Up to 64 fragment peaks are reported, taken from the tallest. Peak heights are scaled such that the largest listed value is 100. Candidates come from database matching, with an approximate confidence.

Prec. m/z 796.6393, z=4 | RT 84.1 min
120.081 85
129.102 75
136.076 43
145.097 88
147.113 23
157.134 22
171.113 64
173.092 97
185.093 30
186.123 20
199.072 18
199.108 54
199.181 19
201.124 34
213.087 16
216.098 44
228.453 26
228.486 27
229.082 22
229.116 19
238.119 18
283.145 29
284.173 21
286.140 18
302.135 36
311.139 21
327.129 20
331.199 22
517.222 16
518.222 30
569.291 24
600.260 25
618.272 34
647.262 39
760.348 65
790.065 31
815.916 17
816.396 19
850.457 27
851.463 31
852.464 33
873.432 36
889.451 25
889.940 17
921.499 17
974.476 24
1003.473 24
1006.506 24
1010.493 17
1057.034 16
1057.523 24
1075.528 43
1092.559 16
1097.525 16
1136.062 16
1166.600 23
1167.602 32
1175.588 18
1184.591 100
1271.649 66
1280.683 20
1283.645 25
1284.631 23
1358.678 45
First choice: TAESQTPTPSATSFFSGKSPVTTLLECMHK
Match confidence: 99%
Elemental formula: C138H219N35O47S2; Calculated monoisotopic mass: 3182.5264 Da; Matched intensity: 69%; Bonds covered: 21 of 29; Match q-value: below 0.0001; Species: Homo sapiens; Precursor neutral mass: 3182.528 Da; Order taken from the database: T1-A2, S4-Q5, P7-T8, S13-F14, S16-K18, P20-V21, C27-M28
Identified fragments:
1184.591	y22²⁺
173.092	b2
145.097	a2
120.081	imm(F)
129.102	y1-H2O
1271.649	y11
760.348	y6
171.113	internal TP-CO
199.108	internal TP
1358.678	y12
216.098	internal SQ
1075.528	y9
647.262	y5
302.135	b3
873.432	y7
201.124	internal VT
618.272	b6
790.065	y22³⁺
518.222	y4
185.093	internal PS
889.451	y16²⁺
1283.645	y24²⁺
600.260	b6-H2O
1006.506	y18²⁺
974.476	y8
1057.523	y9-H2O
147.113	y1
284.173	y2
186.123	internal GK
286.140	internal TPS
1175.588	y22-H2O²⁺
815.916	y15²⁺
1057.034	y19²⁺
517.222	b5
1136.062	y21²⁺
1092.559	y20²⁺

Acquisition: Organism of origin: Homo sapiens. Pull-down of endogenously NeonGreen-tagged DNA polymerase theta (Polθ) from nuclear extracts of HEK-293T knock-in cells to identify its binding partners, compared with the same beads incubated in extracts of untagged parental HEK cells. The study addresses how Polθ repairs DNA double-strand breaks in mitosis and interacts with homologous recombination proteins; three independent experiments were analysed. Digestion protease: trypsin. Instrument: Orbitrap Exploris 480 (fragmentation by HCD).